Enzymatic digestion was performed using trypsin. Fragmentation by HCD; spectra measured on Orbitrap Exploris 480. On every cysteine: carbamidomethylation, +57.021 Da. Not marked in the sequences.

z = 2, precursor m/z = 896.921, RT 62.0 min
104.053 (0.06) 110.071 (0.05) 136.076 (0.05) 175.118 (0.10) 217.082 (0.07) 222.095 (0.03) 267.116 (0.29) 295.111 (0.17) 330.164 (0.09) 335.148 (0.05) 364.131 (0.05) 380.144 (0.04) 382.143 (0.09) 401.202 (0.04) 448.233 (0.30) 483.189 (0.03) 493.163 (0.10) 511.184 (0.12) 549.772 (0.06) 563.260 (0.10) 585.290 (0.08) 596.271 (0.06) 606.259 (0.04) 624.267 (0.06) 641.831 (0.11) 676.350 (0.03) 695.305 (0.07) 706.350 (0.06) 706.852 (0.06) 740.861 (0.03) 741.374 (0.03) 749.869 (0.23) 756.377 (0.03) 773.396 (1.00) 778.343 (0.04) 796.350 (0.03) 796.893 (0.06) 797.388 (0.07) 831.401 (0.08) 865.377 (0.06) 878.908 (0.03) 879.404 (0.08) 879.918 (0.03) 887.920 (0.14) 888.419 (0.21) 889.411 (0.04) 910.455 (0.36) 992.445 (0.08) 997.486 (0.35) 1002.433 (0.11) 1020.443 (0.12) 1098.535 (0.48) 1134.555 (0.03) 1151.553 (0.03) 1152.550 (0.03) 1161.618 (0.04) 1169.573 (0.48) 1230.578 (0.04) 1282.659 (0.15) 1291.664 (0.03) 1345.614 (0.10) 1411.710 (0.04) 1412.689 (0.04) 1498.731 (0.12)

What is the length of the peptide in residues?
A total of 15 residues.

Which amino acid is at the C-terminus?
Arginine (R)

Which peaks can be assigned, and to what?
175.118 = y1; 335.148 = y2; 448.233 = y3; 563.260 = y4; 676.350 = y5; 773.396 = y6; 910.455 = y7; 997.486 = y8; 1098.535 = y9; 549.772 = y9++; 1169.573 = y10; 585.290 = y10++; 1282.659 = y11; 641.831 = y11++; 1411.710 = y12; 706.350 = y12++; 1498.731 = y13; 749.869 = y13++; 831.401 = y14++; 295.111 = b2; 382.143 = b3; 511.184 = b4; 624.267 = b5; 695.305 = b6; 796.350 = b7; 1020.443 = b9; 1230.578 = b11; 1345.614 = b12; 756.377 = y6-NH3; 1151.553 = y10-H2O; 1152.550 = y10-NH3; 740.861 = y13-H2O++; 364.131 = b3-H2O; 606.259 = b5-H2O; 778.343 = b7-H2O; 865.377 = b8-H2O; 1002.433 = b9-H2O; 267.116 = a2; 483.189 = a4; 596.271 = a5; 992.445 = a9; 887.920 = p-H2O++; 217.082 = internal SE; 330.164 = internal SEL; 380.144 = internal YSE; 401.202 = internal SELA; 104.053 = immonium M; 110.071 = immonium H; 136.076 = immonium Y; 706.852 = y12++ 13C; 888.419 = p-H2O++ 13C

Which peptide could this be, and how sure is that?
MYSELATSHPIDLCR
Reliability: 99%
Close rivals: none found

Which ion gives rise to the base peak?
The peak at m/z 773.396 comes from y6, that is, the last 6 residues (PIDLCR), charge 1+.

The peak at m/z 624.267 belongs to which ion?
Assignment for m/z 624.267: b5, i.e. the first 5 residues (MYSEL), charge 1+.

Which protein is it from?
fructose-bisphosphate aldolase (DWZ32_22460, A0AB37M3A0, Bacteroides intestinalis), residues 259 to 273 (not unique: other genes encoding it, 2).

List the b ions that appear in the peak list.
b2, b3, b4, b5, b6, b7, b9, b11 and b12.